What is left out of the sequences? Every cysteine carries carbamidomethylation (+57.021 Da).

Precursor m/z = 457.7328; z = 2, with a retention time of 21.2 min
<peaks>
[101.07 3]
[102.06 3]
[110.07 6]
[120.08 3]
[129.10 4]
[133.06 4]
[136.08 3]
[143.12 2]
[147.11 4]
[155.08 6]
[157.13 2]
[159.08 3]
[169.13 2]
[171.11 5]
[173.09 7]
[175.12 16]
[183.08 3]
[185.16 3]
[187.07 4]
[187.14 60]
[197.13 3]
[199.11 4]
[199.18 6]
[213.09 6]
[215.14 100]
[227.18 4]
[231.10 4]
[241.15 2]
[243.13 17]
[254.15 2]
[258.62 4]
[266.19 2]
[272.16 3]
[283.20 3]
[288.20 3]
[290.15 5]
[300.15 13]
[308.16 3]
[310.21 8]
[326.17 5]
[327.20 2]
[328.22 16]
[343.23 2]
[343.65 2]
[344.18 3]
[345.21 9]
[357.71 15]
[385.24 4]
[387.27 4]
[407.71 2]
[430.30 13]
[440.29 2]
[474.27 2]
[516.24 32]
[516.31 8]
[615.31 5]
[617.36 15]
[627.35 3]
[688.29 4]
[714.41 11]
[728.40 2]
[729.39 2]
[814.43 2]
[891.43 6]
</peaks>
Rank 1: ADLVPEDR - 98%
Error: +0.6 ppm; Share of listed intensity explained: 18%; Cleavages seen: 5 of 7; Protein match: Uncharacterized protein Rv2895c (Rv2895c, P9WL31); Position in protein: 194-201; Organism: Mycobacterium tuberculosis; Neutral mass: 913.451 Da
Peak assignments: 102.06 -> imm. E; 159.08 -> a_2; 175.12 -> y_1; 187.07 -> b_2; 258.62 -> y_4^2; 272.16 -> a_3; 290.15 -> y_2; 300.15 -> b_3; 308.16 -> y_5^2; 516.24 -> y_4; 615.31 -> y_5; 728.40 -> y_6
Probable second peptide in the scan: EAPTEVIR, 2+, precursor 457.75. Ions: 288.20 -> y_2; 387.27 -> y_3; 516.31 -> y_4; 617.36 -> y_5; 714.41 -> y_6

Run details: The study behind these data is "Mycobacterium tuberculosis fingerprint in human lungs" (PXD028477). The study's record names Homo sapiens and Mycobacterium tuberculosis H37Rv. Sample details: material: exhaled breath condensate; extract: total protein, trypsin digest. Peptides were generated by digestion with trypsin. Measurements were performed with Q Exactive HF-X as the instrument.